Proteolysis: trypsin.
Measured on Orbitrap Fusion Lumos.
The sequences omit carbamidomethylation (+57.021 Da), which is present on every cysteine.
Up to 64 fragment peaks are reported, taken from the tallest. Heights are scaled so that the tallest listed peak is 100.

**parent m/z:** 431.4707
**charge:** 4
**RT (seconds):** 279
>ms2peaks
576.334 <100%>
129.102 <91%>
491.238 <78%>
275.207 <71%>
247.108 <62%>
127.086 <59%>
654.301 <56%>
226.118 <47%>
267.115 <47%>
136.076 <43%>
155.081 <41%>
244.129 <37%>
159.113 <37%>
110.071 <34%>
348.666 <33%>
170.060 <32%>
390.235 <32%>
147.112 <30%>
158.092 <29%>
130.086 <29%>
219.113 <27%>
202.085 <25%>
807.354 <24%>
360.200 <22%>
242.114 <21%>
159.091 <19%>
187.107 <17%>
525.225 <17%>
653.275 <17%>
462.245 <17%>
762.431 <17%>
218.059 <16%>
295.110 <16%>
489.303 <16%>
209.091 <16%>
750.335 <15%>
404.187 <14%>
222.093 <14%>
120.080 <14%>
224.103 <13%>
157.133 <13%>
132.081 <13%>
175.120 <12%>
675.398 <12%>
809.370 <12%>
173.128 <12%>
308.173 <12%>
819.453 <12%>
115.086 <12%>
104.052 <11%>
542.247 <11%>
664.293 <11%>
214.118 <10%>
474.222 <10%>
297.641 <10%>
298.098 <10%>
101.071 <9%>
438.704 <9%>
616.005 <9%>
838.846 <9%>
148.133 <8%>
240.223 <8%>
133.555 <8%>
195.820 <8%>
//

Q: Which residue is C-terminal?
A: Lysine [K].

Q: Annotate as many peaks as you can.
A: y1 = 147.11, y2 = 275.21, y3 = 390.24, y4 = 489.30, y5 = 576.33, y6 = 675.40, y7 = 762.43, y8 = 819.45, b2 = 155.08, b5 = 462.25, b8 = 807.35, y1-H2O = 129.10, y1-NH3 = 130.09, y3-NH3²⁺ = 187.11, a2 = 127.09, internal PGS-H2O = 224.10, internal GSV-H2O = 226.12, internal PGS = 242.11, internal GSV = 244.13, internal GLH = 308.17, immonium Q = 101.07, immonium H = 110.07

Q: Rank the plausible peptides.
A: GPGLHGCQPGSVSVDKK
Probability correct: 99%

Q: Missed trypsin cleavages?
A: Missed cleavage count: 1; located after K16.

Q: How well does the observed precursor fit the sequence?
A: With a calculated m/z of 431.4703, the error comes to +1.0 ppm.